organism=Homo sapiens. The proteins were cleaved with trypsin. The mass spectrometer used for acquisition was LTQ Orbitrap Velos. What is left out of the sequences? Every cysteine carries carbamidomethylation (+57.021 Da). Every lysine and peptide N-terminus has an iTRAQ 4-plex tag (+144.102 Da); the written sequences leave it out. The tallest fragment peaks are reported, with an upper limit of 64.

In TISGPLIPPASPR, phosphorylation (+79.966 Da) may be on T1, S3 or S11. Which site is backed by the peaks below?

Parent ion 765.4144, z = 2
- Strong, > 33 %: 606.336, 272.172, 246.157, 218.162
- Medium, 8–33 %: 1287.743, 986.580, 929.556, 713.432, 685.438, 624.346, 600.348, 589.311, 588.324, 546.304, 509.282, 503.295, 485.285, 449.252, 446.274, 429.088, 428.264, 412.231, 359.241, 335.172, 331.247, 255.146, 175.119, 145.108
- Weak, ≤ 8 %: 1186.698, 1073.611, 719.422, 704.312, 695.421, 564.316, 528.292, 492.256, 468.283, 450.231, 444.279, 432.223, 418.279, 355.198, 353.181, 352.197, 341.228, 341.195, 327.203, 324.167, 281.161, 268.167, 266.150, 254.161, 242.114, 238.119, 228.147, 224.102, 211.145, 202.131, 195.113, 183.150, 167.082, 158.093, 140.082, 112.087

The position is S11, as in TISGPLIPPAS(ph)PR. b3 at 446.274, b4 at 503.295 and b6 at 713.432 can be matched with the modification on S11, but not with it on S3. For b1 at 246.157, b4 at 503.295 and b6 at 713.432, S11 gives a match and placement on T1 gives none.

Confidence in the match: 0.99
Annotated peaks:
- 606.336: y6-H3PO4
- 272.172: y2
- 246.157: b1
- 218.162: a1
- 503.295: b4
- 175.119: y1
- 713.432: b6
- 428.264: b3-H2O
- 685.438: a6
- 145.108: tag ion
- 485.285: b4-H2O
- 359.241: b2
- 929.556: y9-H3PO4
- 446.274: b3
- 600.348: b5
- 509.282: y5-H3PO4
- 412.231: y4-H3PO4
- 255.146: y2-NH3
- 986.580: y10-H3PO4
- 331.247: a2
- 719.422: y7-H3PO4
- 341.195: y3-H3PO4
- 183.150: int. PL-CO
- 211.145: int. PL
- 418.279: a3
- 355.198: int. ISGP
- 1186.698: y12-H3PO4
- 266.150: int. PPA
- 242.114: int. SGP
- 254.161: y2-H2O
- 341.228: b2-H2O
- 195.113: int. PP
- 704.312: y6
- 695.421: b6-H2O
- 224.102: int. SGP-H2O
- 158.093: y1-NH3
- 268.167: int. GPL
- 112.087: imm R-NH3